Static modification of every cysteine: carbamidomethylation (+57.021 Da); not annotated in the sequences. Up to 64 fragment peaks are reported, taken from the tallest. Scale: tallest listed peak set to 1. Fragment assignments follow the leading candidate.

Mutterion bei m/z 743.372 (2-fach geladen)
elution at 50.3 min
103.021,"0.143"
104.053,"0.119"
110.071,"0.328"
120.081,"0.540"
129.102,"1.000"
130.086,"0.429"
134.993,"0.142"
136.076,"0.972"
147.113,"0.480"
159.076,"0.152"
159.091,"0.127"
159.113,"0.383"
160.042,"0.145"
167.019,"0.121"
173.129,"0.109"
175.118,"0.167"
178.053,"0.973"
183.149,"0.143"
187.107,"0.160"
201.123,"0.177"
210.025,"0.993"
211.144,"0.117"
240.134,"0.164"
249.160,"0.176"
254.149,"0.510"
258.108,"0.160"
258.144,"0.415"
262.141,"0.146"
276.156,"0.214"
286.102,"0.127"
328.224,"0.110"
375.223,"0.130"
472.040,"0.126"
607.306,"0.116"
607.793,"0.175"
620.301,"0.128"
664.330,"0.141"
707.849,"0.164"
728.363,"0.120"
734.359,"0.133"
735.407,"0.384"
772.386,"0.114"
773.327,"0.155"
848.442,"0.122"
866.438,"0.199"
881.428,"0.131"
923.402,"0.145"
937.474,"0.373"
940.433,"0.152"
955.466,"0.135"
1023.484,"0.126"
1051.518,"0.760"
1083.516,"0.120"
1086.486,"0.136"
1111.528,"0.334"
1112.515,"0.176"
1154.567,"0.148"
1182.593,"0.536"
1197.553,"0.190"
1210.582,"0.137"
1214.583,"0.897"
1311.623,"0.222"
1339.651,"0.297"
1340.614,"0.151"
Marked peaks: -
Peptide call: no peptide assigned
Observed mass: 1484.729 Da

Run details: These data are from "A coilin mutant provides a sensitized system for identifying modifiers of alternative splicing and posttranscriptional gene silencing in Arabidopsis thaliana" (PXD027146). In terms of species, the sample is from Arabidopsis thaliana. Experimental condition: strain: Col-0; material: seedlings; time: 2 weeks old. Protease used: trypsin. The instrument was Q Exactive, and the fragmentation method was HCD.